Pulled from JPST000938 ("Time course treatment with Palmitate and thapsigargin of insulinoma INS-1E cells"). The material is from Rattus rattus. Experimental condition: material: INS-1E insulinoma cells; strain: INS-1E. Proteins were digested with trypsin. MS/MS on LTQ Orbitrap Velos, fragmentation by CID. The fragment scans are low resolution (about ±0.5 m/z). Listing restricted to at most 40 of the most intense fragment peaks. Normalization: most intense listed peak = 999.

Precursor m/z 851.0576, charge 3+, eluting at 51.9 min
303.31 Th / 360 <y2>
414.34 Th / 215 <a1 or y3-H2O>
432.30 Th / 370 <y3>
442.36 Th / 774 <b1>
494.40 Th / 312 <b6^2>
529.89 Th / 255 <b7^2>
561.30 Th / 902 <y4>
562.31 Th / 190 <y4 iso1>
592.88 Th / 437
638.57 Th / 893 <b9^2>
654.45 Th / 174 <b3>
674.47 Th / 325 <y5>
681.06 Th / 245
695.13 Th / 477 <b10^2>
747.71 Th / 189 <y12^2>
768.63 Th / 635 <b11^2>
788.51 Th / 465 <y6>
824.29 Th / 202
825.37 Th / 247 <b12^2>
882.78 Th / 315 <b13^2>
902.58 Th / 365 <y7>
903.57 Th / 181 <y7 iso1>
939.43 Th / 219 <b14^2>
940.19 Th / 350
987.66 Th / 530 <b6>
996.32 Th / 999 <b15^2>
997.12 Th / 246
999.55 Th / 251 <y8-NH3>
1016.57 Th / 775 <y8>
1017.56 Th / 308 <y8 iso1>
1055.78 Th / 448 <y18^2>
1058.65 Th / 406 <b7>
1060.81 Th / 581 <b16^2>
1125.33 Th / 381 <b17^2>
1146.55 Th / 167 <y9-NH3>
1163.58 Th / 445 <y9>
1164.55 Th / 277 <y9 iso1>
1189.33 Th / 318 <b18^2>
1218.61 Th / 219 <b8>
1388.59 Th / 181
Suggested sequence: (itraq8)-HPDFADAC(cam)GLM(ox)NNNIEEQR
Posterior probability: 99%
Matched intensity: 89%
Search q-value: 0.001
Precursor neutral mass: 2550.151 Da
Order taken from the database: P2-D3, F4-D6